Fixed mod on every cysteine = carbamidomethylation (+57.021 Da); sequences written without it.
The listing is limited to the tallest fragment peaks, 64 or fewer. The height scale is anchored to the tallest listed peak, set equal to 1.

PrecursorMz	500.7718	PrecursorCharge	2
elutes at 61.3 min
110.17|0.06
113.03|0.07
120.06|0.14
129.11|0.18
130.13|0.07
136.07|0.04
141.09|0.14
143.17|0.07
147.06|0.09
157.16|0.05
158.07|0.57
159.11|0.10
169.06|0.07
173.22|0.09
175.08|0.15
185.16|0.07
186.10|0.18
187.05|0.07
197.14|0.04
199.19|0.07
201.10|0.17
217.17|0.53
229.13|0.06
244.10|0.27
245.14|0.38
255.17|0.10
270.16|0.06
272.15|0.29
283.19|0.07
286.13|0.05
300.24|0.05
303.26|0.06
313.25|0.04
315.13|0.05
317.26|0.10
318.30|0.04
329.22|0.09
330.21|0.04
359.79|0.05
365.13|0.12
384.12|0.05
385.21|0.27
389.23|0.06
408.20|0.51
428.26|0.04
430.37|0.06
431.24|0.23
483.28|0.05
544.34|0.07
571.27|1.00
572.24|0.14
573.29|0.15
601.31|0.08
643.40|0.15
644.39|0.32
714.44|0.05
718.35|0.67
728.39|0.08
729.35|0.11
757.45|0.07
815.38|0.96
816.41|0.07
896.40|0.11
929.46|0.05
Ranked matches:
1. NAPFWIPR (high, 99%)
Modified residues: none
Calculated mass: 999.5290 Da
Error: +0.0 ppm
Share of listed intensity explained: 53%
Measured neutral mass: 999.529 Da
Order not shown by the fragments: N1-A2
Explained peaks:
571.27	y4
815.38	y6
718.35	y5
158.07	a2
408.20	y6(2+)
272.15	y2
385.21	y3
186.10	b2
175.08	y1
572.24	y4 iso1
120.06	immonium F
729.35	b6
255.17	a3 or y2-NH3
816.41	y6 iso1
169.06	b2-NH3
283.19	b3
157.16	y1-H2O
286.13	y4(2+)
359.79	y5(2+)

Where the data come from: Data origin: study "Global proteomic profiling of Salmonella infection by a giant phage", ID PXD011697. The material is from Salmonella phage SPN3US. Conditions of this sample: material: cells; medium: M9CA medium with glucose. Enzyme used for proteolysis: trypsin. Data were collected on Orbitrap Fusion Lumos. The fragment scans are low resolution (about ±0.5 m/z).